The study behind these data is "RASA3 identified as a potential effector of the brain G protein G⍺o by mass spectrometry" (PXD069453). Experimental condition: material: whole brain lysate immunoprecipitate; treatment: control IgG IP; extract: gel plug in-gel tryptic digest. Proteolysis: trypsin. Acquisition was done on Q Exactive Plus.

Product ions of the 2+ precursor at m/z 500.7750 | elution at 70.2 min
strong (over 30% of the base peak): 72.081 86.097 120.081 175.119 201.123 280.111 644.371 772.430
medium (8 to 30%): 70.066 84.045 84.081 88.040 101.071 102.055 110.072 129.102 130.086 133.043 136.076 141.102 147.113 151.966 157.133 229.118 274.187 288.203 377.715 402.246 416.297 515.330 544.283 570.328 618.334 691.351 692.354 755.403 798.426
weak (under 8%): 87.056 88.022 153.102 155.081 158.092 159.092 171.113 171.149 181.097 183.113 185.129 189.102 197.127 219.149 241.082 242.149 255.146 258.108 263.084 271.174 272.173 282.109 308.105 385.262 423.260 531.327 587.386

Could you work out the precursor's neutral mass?
A neutral mass of 999.535 Da follows from (m/z − 1.00728) × 2.

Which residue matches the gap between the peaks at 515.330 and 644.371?
With a residue mass of 129.043, glutamate (E) matches the gap of 129.041.

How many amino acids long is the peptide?
8 residues.

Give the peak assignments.
175.119 [y_1+], 274.187 [y_2+], 402.246 [y_3+], 515.330 [y_4+], 644.371 [y_5+], 772.430 [y_6+], 229.118 [b_2+], 158.092 [y_1-NH3+], 755.403 [y_6-NH3+], 377.715 [y_6-H2O++], 88.040 [a_1+], 201.123 [a_2+], 242.149 [internal LQ], 258.108 [internal QE], 72.081 [imm V], 84.045 [imm E-H2O], 86.097 [imm L/I], 101.071 [imm Q], 102.055 [imm E]

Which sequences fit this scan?
DLQELQVR, confident

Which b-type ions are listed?
b2.